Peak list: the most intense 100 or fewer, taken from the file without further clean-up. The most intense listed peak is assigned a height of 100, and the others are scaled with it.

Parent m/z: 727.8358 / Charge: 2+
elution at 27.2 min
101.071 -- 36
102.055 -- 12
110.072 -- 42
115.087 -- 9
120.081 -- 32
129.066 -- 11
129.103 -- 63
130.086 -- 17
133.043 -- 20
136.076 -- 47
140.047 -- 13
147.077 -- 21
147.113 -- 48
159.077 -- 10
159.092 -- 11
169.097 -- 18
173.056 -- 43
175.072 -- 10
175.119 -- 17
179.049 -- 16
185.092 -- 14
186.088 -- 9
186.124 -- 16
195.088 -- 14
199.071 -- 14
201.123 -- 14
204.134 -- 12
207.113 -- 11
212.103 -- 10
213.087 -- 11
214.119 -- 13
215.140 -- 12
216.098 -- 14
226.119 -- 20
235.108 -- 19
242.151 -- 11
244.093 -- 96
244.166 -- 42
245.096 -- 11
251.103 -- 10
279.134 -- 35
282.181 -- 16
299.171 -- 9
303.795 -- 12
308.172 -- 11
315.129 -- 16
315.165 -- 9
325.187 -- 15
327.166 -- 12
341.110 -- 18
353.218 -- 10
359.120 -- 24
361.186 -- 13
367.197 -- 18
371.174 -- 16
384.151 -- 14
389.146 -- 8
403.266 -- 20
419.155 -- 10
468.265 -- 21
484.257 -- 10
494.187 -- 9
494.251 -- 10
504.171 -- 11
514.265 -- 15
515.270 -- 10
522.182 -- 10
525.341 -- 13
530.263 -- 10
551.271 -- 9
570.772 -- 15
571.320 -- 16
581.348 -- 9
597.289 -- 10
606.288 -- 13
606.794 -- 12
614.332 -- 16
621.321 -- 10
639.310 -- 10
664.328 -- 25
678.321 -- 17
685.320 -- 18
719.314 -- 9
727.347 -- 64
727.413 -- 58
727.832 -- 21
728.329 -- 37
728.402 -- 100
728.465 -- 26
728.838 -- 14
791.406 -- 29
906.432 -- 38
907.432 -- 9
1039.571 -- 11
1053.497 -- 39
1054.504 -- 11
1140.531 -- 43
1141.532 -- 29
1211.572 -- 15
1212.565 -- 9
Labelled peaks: 244.09 is b3 | 129.10 is y1-H2O | 147.11 is y1 | 173.06 is b2 | 1140.53 is y9 | 1053.50 is y8 | 906.43 is y7 | 101.07 is imm Q | 120.08 is imm F | 791.41 is y6 | 1141.53 is y9 M+1 | 727.83 is precursor²⁺ | 403.27 is y3 | 133.04 is imm C(cam) | 130.09 is y1-NH3 | 678.32 is y5 | 315.13 is b4 | 1211.57 is y10 | 570.77 is y9²⁺ | 384.15 is b5-H2O | 216.10 is a3 | 606.29 is y10²⁺ | 606.79 is y10²⁺ M+1 | 1054.50 is y8 M+1 | 245.10 is b3 M+1 | 504.17 is internal-DLC(+57.02)D | 597.29 is y10-H2O²⁺ | 719.31 is precursor-NH3²⁺ | 907.43 is y7 M+1 | 1212.57 is y10 M+1 | 389.15 is internal-DLC(+57.02)
Likeliest peptide: N(+0.98)GAASFDLC(+57.02)DQKK, probability 0.98
Modifications: deamidation on N1 and carbamidomethylation on C9; Calculated mass: 1453.6507 Da; Cleavages seen: 9 of 12; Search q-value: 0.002; Protein: Integumentary mucin C.1-like (LOC116293436, A0A6P8HNV0); Residues the ladder does not order: N1-G2, C9-D10, Q11-K12

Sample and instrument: Sample organism: Actinia fragacea. Sample details: extract: SDT buffer protein extract, trypsin digest. Peptides were produced with trypsin as the protease. Instrument: Q Exactive HF, HCD.